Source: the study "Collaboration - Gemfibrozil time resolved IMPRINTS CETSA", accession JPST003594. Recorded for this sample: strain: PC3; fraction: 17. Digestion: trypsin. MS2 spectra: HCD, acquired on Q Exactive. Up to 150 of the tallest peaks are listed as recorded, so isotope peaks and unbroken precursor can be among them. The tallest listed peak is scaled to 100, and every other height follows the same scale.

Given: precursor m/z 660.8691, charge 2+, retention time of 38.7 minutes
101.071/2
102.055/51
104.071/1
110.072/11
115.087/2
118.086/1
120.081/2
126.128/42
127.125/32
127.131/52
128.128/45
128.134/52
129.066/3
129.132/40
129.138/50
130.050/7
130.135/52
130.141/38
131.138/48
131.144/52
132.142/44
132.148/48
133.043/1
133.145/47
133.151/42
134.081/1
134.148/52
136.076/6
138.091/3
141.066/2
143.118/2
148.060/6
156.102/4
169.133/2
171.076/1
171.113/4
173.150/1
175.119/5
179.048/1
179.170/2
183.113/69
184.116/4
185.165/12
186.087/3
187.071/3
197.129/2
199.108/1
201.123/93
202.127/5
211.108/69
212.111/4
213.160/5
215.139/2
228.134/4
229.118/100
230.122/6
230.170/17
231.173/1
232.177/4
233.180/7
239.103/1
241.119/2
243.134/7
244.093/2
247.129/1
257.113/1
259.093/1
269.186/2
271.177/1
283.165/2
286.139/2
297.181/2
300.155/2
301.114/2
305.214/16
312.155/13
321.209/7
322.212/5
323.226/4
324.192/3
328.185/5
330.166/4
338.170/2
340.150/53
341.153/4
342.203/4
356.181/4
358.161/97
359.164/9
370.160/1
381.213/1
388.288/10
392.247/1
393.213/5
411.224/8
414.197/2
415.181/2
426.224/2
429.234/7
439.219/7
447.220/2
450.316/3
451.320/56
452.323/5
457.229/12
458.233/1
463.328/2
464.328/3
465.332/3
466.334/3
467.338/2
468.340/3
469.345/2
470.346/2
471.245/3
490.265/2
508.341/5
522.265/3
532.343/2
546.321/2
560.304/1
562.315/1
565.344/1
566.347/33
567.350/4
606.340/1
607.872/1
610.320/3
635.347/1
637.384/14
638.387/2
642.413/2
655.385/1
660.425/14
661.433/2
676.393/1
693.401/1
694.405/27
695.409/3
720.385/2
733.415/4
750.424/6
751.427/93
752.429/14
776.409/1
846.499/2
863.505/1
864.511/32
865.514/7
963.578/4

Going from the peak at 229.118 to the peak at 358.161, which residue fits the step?
Spacing 129.043 -> glutamate (E), residue mass 129.043.

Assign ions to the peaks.
y1 = 451.320 | y2 = 566.347 | y3 = 637.384 | y4 = 694.405 | y5 = 751.427 | y6 = 864.511 | y7 = 963.578 | b2 = 229.118 | b3 = 358.161 | b4 = 457.229 | y4-H2O = 676.393 | y5-H2O = 733.415 | y6-H2O = 846.499 | b2-H2O = 211.108 | b3-H2O = 340.150 | b4-H2O = 439.219 | a1 = 102.055 | a2 = 201.123 | a3 = 330.166 | a4 = 429.234 | int. GA-CO = 101.071 | int. GA = 129.066 | int. IG-CO = 143.118 | int. IG = 171.113 | int. VI-CO = 185.165 | int. GGA = 186.087 | int. AD = 187.071 | int. VI = 213.160 | int. IGG = 228.134 | int. GAD = 244.093 | int. GGAD = 301.114 | int. EVI-H2O = 324.192 | int. VEV = 328.185 | int. EVI = 342.203 | cleaved tag = 305.214 | reporter ion = 126.128 | reporter ion = 127.125 | reporter ion = 127.131 | reporter ion = 128.128 | reporter ion = 128.134 | reporter ion = 129.132 | reporter ion = 129.138 | reporter ion = 130.135 | reporter ion = 130.141 | reporter ion = 131.138 | reporter ion = 131.144 | reporter ion = 132.142 | reporter ion = 132.148 | reporter ion = 133.145 | reporter ion = 133.151 | reporter ion = 134.148 | a2 isotope = 202.127 | b2-H2O isotope = 212.111 | b2 isotope = 230.122 | b3-H2O isotope = 341.153 | b3 isotope = 359.164 | y1 isotope = 452.323 | b4 isotope = 458.233 | y2 isotope = 567.350 | y3 isotope = 638.387 | y4 isotope = 695.409 | y5 isotope = 752.429 | y6 isotope = 865.514

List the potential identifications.
EVEVIGGADK[TMTpro] - secure

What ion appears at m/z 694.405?
That's y4 at m/z 694.405, in other words the last 4 residues (GADK), charge 1+.

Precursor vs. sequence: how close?
Calc. m/z 660.8701, error -1.6 ppm.